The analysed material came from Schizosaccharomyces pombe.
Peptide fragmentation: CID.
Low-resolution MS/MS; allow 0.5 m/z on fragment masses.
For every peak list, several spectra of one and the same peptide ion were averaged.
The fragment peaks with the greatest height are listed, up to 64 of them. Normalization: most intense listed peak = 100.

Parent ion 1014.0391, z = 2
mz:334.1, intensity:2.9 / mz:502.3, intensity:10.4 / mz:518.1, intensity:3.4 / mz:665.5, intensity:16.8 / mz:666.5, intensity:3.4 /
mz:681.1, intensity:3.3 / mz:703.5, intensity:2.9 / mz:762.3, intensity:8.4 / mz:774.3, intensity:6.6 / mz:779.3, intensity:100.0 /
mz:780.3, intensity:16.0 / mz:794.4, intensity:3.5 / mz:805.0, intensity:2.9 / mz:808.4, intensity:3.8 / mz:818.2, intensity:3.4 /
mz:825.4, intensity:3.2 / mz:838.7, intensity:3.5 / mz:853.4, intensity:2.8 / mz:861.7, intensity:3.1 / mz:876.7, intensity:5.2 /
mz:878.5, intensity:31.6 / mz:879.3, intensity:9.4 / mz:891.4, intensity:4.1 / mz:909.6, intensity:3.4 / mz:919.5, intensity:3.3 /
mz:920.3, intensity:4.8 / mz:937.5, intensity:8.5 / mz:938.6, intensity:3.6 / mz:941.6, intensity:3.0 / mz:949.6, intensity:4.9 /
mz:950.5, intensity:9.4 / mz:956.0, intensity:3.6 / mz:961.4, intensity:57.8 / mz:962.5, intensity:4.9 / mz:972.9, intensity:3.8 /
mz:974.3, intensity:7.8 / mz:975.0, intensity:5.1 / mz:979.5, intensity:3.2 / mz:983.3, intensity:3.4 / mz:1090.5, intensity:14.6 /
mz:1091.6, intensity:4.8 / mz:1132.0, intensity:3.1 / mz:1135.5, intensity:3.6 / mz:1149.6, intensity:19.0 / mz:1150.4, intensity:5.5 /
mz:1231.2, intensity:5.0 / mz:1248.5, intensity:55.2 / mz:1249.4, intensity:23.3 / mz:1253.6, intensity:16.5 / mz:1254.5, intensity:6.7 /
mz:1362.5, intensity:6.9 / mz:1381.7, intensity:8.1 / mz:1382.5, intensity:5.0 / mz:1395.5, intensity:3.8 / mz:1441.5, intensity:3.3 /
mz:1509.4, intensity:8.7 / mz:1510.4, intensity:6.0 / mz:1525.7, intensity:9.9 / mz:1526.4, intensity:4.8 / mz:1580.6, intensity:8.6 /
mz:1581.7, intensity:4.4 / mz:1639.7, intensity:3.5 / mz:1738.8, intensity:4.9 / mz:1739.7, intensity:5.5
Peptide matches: {"GYIIAQQYVLVNYNVNR": "very strong, 99%"}
Modifications: none
Share of listed intensity explained: 68%
Organism: Schizosaccharomyces pombe
Order taken from the database: G1-I3, V9-L10, N16-R17
Ion assignments: 779.3 = y6, 1248.5 = b11, 878.5 = y7, 1249.4 = b11 isotope, 1149.6 = b10, 665.5 = y5, 1253.6 = y10, 780.3 = y6 isotope, 1090.5 = y9, 502.3 = y4, 1525.7 = b13, 1580.6 = y13, 937.5 = b8, 762.3 = y6-NH3, 1381.7 = y11, 1362.5 = b12, 1254.5 = y10 isotope, 774.3 = b7, 1150.4 = b10 isotope, 1739.7 = b15 isotope, 1382.5 = y11 isotope, 1738.8 = b15, 920.3 = b8-NH3, 1091.6 = y9 isotope, 1581.7 = y13 isotope, 938.6 = b8 isotope, 1639.7 = b14, 518.1 = b5, 666.5 = y5 isotope, 919.5 = b8-H2O, 334.1 = b3